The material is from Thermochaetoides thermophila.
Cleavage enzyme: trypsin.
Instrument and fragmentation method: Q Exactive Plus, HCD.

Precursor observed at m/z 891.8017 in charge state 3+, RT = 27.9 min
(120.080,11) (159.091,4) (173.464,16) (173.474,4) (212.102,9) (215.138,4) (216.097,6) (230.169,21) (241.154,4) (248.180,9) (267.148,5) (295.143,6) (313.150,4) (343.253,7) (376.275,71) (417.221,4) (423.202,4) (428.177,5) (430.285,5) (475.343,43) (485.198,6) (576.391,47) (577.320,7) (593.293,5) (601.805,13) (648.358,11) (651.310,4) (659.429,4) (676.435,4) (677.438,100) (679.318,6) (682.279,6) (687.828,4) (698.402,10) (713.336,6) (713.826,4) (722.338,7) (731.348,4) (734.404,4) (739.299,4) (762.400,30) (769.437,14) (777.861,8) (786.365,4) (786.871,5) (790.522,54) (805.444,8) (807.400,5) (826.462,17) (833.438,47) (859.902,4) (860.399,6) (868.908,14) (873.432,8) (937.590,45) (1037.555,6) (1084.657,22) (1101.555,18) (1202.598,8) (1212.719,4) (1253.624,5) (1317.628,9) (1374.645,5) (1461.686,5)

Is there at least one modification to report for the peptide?
Yes. Present: a TMT 6/10/11-plex tag on the N-terminus, oxidation on M3, deamidation on N11 and a TMT 6/10/11-plex tag on K21.

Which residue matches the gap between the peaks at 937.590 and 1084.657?
gap=147.067; residue=phenylalanine (F); residue mass=147.068

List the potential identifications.
#1 (+229.16)-LSM(+15.99)ANAGPNTN(+0.98)GSQFFITTVK(+229.16) [0.99]

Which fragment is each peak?
| m/z | ion |
|---|---|
| 120.080 | imm F |
| 212.102 | internal-PN |
| 215.138 | internal-IT |
| 216.097 | internal-NT |
| 230.169 | cleaved tag |
| 267.148 | internal-FF-CO |
| 295.143 | internal-FF |
| 313.150 | internal-PNT |
| 343.253 | b1 |
| 376.275 | y1 |
| 423.202 | internal-QFF |
| 428.177 | internal-PNTN(+0.98) |
| 430.285 | b2 |
| 475.343 | y2 |
| 485.198 | internal-PNTN(+0.98)G |
| 576.391 | y3 |
| 577.320 | b3 |
| 648.358 | b4 |
| 659.429 | y4-H2O |
| 677.438 | y4 |
| 698.402 | b5-CH4SO |
| 734.404 | a5 |
| 762.400 | b5 |
| 769.437 | b6-CH4SO |
| 790.522 | y5 |
| 805.444 | a6 |
| 826.462 | b7-CH4SO |
| 833.438 | b6 |
| 873.432 | b7-NH3 |
| 937.590 | y6 |
| 1037.555 | b9-CH4SO |
| 1084.657 | y7 |
| 1101.555 | b9 |
| 1202.598 | b10 |
| 1212.719 | y8 |
| 1253.624 | b11-CH4SO |
| 1317.628 | b11 |
| 1374.645 | b12 |
| 1461.686 | b13 |